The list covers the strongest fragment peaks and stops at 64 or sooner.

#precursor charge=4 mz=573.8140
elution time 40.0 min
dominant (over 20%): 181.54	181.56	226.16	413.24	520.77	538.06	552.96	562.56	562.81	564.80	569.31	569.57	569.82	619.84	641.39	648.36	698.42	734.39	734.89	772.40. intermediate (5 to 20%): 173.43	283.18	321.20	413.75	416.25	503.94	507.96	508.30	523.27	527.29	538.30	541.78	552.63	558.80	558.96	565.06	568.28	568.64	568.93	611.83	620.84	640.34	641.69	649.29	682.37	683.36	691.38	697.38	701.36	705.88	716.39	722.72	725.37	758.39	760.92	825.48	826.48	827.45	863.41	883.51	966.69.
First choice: SGPKPFSAPK[+57.0215]PQTSPSPKPATK - low, 40%
Assigned peaks: 569.57 precursor-NH3++++, 569.82 precursor-NH3++++ 13C, 569.31 precursor-H2O++++, 772.40 b(8), 619.84 y(12)++, 562.81 y(11)-NH3++, 734.39 b(14)++, 641.39 y(6), 413.24 y(8)++, 416.25 y(4), 825.48 y(8), 640.34 b(12)++, 725.37 b(14)-H2O++, 701.36 b(7), 760.92 y(14)++, 641.69 y(18)+++, 682.37 b(20)+++, 321.20 y(6)++, 683.36 b(7)-H2O, 283.18 int. GPK

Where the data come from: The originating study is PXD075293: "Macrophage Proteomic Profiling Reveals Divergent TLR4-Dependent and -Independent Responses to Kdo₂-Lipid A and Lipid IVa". The specimen is from Mus musculus. Recorded for this sample: strain: immortalized bone-marrow-derived macrophages (iBMDM); material: cells; genotype: wild type; treatment: Pam3CSK4 priming then transfected Kdo2-lipid A (double stimulation); time: 6 h priming then 24 h transfection. Protease: trypsin. The instrument was LTQ Orbitrap Elite, and the fragmentation method was HCD.